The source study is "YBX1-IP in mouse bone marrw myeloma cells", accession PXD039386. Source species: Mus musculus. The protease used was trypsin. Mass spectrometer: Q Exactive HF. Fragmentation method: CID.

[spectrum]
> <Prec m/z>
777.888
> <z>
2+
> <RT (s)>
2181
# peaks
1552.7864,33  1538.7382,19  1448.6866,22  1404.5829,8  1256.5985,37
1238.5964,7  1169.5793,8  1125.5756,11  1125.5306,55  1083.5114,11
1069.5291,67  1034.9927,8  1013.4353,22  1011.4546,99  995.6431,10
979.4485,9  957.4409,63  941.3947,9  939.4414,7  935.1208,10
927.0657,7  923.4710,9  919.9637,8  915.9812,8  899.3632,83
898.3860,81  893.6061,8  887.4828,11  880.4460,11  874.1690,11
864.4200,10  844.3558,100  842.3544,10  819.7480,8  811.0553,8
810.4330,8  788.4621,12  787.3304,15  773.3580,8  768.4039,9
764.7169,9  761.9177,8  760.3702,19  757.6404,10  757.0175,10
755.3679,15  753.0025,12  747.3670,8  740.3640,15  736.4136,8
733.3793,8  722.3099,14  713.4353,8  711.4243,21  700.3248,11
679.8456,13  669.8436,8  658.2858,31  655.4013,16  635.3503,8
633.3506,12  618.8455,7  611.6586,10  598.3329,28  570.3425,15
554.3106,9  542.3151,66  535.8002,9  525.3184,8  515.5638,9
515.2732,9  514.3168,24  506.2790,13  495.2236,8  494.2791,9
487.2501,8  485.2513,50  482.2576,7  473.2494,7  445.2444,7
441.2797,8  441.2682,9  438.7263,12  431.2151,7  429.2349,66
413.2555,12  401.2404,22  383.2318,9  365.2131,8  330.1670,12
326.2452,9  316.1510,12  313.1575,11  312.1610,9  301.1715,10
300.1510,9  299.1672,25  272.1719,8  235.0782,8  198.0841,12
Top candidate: [Carbamidomethyl]-GALWILGEYC[Carbamidomethyl]STK
Probability: 70%
Could also be: none of these (30%)
Observed mass: 1553.761 Da
Annotation:
b3 299.1672
internal LWI 413.2555
b4 485.2513
y4 495.2236
a5 570.3425
b5 598.3329
y5 658.2858
b6 711.4243
y6 787.3304
y7 844.3558
y8-H2O 939.4414
y8 957.4409
y10-H2O 1238.5964
y10 1256.5985